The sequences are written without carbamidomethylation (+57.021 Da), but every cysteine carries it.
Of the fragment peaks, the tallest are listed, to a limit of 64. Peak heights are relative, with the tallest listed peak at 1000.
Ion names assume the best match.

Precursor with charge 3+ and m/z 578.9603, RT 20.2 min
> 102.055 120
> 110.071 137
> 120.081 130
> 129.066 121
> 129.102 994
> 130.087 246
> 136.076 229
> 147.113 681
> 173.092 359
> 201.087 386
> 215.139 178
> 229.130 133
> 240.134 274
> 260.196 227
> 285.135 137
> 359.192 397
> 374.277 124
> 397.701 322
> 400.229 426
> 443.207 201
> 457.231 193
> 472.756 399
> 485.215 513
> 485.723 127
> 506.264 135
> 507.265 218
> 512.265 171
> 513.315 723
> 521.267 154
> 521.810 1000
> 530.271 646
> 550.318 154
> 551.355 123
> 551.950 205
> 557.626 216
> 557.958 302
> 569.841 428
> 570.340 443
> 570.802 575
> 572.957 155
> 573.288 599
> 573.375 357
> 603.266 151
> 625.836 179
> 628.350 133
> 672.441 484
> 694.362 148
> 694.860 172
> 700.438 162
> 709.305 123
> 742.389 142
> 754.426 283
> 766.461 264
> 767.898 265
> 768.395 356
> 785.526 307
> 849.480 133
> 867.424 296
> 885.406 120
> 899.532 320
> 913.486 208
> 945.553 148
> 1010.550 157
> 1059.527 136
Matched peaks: 147.113: y1; 260.196: y2; 551.355: y4; 913.486: y7; 625.836: y10(2+); 694.362: y11(2+); 767.898: y12(2+); 512.265: y12(3+); 201.087: b2; 485.215: b4; 709.305: b6; 129.102: y1-H2O; 130.087: y1-NH3; 849.480: y7-CH4SO; 173.092: a2; 557.626: prec-CH4SO(3+); 572.957: prec-H2O(3+); 573.288: prec-NH3(3+); 102.055: imm. E; 110.071: imm. H; 120.081: imm. F; 136.076: imm. Y; 557.958: prec-CH4SO(3+)+i; 694.860: y11(2+)+i; 768.395: y12(2+)+i
Sequence: AEFHHSIM[+15.9949]SQYKLK (very high)
Calculated mass: 1733.8559 Da; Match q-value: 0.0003; Neutral mass: 1733.859 Da; Residues whose order the peaks leave open: A1-E2, H5-S6, M8-Q10, Y11-K12

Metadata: Sample conditions: run type: standard; material: synthetic tryptic peptide pool. Instrument: Orbitrap Fusion ETD (fragmentation by HCD). The sample consists of synthetic peptides.